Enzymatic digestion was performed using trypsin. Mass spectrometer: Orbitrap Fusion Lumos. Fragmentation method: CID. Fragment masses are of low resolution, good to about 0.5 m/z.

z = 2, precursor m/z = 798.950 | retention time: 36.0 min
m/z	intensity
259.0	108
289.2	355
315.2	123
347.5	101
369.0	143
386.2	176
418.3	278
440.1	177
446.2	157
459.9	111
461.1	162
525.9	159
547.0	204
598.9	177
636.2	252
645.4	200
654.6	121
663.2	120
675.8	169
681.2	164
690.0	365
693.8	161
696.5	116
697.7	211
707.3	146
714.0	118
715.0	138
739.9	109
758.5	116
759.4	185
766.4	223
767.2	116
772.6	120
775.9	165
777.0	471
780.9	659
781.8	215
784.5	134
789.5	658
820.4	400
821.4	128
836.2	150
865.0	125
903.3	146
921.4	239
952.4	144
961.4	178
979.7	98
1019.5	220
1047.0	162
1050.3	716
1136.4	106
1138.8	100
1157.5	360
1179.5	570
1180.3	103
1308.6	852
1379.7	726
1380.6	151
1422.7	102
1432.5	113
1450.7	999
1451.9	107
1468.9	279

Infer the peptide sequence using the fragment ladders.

The precursor m/z of 798.950 at charge 2+ translates to a neutral mass of 1595.885 Da.

y series, C-terminal end first, starting from the mass of water plus a proton (19.018):
y? 289.2: +270.2 = tentatively N + R, order unknown
y? 418.3: +129.1 = E
y? 547.0: +128.7 = E
y? 777.0: +230.0 = tentatively D + D, or E + T, or M + V, order unknown
y? 961.4: +184.4 = tentatively A + L/I, or P + S, order unknown
y? 1157.5: +196.1 = tentatively P + V, order unknown
How far from the last y ion to MH+? 439.4 = unidentified residues

From the N-terminus, the b series, with one proton (1.007) as its origin:
b? 440.1: +439.1 = unidentified residues
b? 636.2: +196.1 = tentatively P + V, order unknown
b? 707.3: +71.1 = A
b? 820.4: +113.1 = L/I
b? 921.4: +101.0 = T
b? 1050.3: +128.9 = E
b? 1179.5: +129.2 = E
b? 1308.6: +129.1 = E
b? 1379.7: +71.1 = A
b? 1450.7: +71.0 = A
Remainder from the last b ion to MH+ minus water: 128.2 = K/Q

The steps fix <gap 439.1><gap 196.1>ALTEEEAA(K/Q), where a mass stands for residues that they leave open. Read L as L or I.

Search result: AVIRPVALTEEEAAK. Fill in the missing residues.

AVIR accounts for the 439.1 gap (calc. 439.291).
PV accounts for the 196.1 gap (calc. 196.121).
Calculated mass 1595.888 Da; observed 1595.885 Da.

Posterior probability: 99%
Explained peaks: 289.2 is y3+; 418.3 is y4+; 440.1 is b4+; 525.9 is b10++; 547.0 is y5+; 636.2 is b6+; 707.3 is b7+; 714.0 is y13++; 777.0 is y7+; 789.5 is p-H2O++; 820.4 is b8+; 821.4 is b8+ iso1; 903.3 is b9-H2O+; 921.4 is b9+; 961.4 is y9+; 1050.3 is b10+; 1157.5 is y11+; 1179.5 is b11+; 1308.6 is b12+; 1379.7 is b13+; 1380.6 is b13+ iso1; 1432.5 is b14-H2O+; 1450.7 is b14+; 1451.9 is b14+ iso1